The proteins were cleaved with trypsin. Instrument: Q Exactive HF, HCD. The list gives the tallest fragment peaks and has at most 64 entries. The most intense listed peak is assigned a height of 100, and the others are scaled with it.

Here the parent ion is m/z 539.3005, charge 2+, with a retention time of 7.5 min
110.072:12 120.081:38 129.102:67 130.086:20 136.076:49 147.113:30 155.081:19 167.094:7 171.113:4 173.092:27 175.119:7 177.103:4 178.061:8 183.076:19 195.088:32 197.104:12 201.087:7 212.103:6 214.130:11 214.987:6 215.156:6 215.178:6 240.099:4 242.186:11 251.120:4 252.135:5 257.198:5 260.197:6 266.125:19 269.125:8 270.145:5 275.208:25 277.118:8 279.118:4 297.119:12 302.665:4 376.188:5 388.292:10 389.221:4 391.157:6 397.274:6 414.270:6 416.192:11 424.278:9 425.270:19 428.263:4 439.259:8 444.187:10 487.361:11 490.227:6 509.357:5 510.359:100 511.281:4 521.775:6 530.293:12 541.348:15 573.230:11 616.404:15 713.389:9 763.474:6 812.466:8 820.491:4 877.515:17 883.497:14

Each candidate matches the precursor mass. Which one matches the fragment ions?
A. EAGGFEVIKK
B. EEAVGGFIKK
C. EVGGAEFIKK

A fits best. In terms of matched b and y ions, the counts are 10 for A, 3 for B and 3 for C.

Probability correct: 99%
Ions assigned: [(120.081, "F immonium"), (129.102, "y1-H2O"), (130.086, "y1-NH3"), (147.113, "y1"), (173.092, "a2"), (183.076, "b2-H2O"), (201.087, "b2"), (240.099, "b3-H2O"), (257.198, "y2-H2O"), (275.208, "y2"), (297.119, "b4-H2O"), (376.188, "internal FEV"), (388.292, "y3"), (439.259, "y8++"), (444.187, "b5-H2O"), (487.361, "y4"), (530.293, "precursor-H2O++"), (573.230, "b6-H2O"), (616.404, "y5"), (763.474, "y6"), (820.491, "y7"), (877.515, "y8")]